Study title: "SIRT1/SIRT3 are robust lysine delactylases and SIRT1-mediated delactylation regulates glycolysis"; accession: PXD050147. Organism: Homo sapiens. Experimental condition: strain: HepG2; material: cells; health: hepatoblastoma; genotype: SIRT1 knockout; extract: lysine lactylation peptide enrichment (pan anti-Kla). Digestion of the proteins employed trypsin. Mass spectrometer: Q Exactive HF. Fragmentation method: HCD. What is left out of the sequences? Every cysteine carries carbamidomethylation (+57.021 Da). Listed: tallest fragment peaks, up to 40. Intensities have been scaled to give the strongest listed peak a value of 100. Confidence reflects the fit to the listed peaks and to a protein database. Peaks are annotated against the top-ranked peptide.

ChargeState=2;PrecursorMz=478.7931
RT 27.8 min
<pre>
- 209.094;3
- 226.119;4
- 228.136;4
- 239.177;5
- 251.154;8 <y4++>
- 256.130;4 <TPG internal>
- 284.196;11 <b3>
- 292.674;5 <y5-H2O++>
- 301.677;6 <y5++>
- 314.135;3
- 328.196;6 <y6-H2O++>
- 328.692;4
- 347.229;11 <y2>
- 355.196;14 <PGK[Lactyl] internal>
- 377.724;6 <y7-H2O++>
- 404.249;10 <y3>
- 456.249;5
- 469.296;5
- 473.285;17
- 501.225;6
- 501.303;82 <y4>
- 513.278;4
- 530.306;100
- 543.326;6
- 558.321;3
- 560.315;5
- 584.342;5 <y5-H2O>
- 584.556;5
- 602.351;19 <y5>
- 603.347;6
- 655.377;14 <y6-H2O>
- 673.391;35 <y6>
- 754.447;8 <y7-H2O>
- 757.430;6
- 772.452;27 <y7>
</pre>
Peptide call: ALVATPGK[Lactyl]K [likely, 70%] / ALVATPGKK[Lactyl] [unlikely, 5%]
Localization is not certain.
Measured neutral mass: 955.572 Da